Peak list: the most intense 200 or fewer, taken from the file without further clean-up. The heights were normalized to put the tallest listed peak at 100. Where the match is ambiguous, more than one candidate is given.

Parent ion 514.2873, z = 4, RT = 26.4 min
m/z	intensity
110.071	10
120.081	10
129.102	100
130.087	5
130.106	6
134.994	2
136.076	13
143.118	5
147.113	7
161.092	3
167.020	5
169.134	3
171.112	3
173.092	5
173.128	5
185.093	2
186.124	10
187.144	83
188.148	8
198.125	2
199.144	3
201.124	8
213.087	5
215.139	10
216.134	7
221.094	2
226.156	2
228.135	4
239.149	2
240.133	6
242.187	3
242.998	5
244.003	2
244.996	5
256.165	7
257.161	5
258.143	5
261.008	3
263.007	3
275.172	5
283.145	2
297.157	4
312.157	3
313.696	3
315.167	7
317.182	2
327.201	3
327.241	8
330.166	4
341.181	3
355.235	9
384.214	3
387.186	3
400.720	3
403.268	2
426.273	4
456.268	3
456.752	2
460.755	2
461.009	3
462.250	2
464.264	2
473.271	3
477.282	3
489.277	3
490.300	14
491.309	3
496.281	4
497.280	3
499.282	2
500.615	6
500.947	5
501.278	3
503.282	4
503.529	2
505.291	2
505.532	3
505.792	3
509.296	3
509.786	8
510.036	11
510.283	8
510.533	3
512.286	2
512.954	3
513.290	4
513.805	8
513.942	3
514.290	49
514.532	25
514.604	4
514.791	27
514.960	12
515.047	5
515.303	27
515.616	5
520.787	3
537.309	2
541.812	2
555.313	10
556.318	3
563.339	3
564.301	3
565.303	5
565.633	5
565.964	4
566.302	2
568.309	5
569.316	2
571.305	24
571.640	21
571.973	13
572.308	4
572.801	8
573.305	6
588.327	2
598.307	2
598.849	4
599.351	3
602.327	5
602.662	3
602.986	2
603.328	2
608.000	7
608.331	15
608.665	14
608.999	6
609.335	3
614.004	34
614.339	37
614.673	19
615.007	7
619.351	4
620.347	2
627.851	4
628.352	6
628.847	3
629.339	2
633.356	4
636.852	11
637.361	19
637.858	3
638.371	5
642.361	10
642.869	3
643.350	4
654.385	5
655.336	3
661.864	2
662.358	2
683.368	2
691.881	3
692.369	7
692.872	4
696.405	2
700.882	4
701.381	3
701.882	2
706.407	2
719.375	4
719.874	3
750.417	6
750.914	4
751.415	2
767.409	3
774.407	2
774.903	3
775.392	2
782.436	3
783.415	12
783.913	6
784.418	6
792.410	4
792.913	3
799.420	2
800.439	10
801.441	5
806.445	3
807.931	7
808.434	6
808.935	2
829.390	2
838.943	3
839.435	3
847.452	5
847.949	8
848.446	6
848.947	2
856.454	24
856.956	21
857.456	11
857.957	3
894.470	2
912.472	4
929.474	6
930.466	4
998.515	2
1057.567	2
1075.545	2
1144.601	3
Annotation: 120.08 (imm. F) | 129.10 (y(1)-H2O) | 130.09 (y(1)-NH3) | 130.11 (y(1)-H2O M+1) | 136.08 (imm. Y) | 147.11 (y(1)) | 185.09 (internal PD-CO) | 187.14 (a(2)) | 188.15 (a(2) M+1) | 198.13 (internal KS-H2O) | 213.09 (internal PD) | 215.14 (b(2)) | 216.13 (internal KS) | 226.16 (internal KP) | 228.14 (internal VQ) | 242.19 (internal IK) | 257.16 (y(2)-H2O) | 258.14 (y(2)-NH3) | 275.17 (y(2)) | 312.16 (internal PDV) | 341.18 (internal KPD) | 400.72 (y(6)^2+) | 403.27 (y(3)) | 460.76 (y(15)^4+) | 461.01 (y(15)^4+ M+1) | 473.27 (y(4)-NH3) | 490.30 (y(4)) | 499.28 (b(9)^2+) | 500.62 (y(12)^3+) | 500.95 (y(12)^3+ M+1) | 501.28 (y(12)^3+ M+2) | 509.79 (precursor-H2O^4+) | 510.04 (precursor-NH3^4+) | 510.28 (precursor-NH3^4+ M+1) | 510.53 (precursor-NH3^4+ M+2) | 514.29 (precursor^4+) | 537.31 (b(5)-H2O) | 555.31 (b(5)) | 556.32 (b(5) M+1) | 563.34 (b(10)^2+) | 568.31 (internal PDVQK) | 569.32 (internal PDVQK M+1) | 571.31 (y(14)^3+) | 571.64 (y(14)^3+ M+1) | 571.97 (y(14)^3+ M+2) | 572.31 (y(14)^3+ M+3) | 572.80 (y(9)^2+) | 573.31 (y(9)^2+ M+1) | 614.00 (y(15)^3+) | 614.34 (y(15)^3+ M+1) | 614.67 (y(15)^3+ M+2) | 615.01 (y(15)^3+ M+3) | 619.35 (y(5)-H2O) | 627.85 (b(11)^2+) | 628.35 (b(11)^2+ M+1) | 636.85 (y(10)^2+) | 637.36 (y(5)) | 654.39 (b(6)) | 691.88 (y(11)-H2O^2+) | 692.37 (y(11)-NH3^2+) | 692.87 (y(11)-NH3^2+ M+1) | 700.88 (y(11)^2+) | 701.38 (y(11)^2+ M+1) | 701.88 (y(11)^2+ M+2) | 750.42 (y(12)^2+) | 750.91 (y(12)^2+ M+1) | 751.42 (y(12)^2+ M+2) | 774.41 (b(13)-NH3^2+) | 774.90 (b(13)-NH3^2+ M+1) | 782.44 (b(7)) | 799.42 (y(13)-NH3^2+) | 800.44 (y(6)) | 801.44 (y(6) M+1) | 807.93 (y(13)^2+) | 808.43 (y(13)^2+ M+1) | 808.94 (y(13)^2+ M+2) | 847.45 (y(14)-H2O^2+) | 847.95 (y(14)-NH3^2+) | 848.45 (y(14)-NH3^2+ M+1) | 848.95 (y(14)-NH3^2+ M+2) | 856.45 (y(14)^2+) | 856.96 (y(14)^2+ M+1) | 857.46 (y(14)^2+ M+2) | 857.96 (y(14)^2+ M+3) | 929.47 (y(7)) | 1057.57 (y(8)) | 1144.60 (y(9))
Proposed peptide: TIKPDVQKSKEYFSKQK
Estimated confidence: near certain
Theoretical neutral mass: 2053.1208 Da
Mass error: -0.3 ppm
Explained intensity: 61%
Cleavages seen: 15 of 16
Source protein: Peroxiredoxin-1 (PRDX1, Q06830)
Taxon: Homo sapiens

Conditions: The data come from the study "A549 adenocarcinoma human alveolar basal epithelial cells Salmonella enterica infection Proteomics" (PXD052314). Organisms in this study: Escherichia coli and Homo sapiens. Experimental condition: strain: A549; material: cells. Data were acquired on peptides that had not been treated with a protease. Fragmentation was carried out by HCD, with Orbitrap Exploris 480 as the instrument.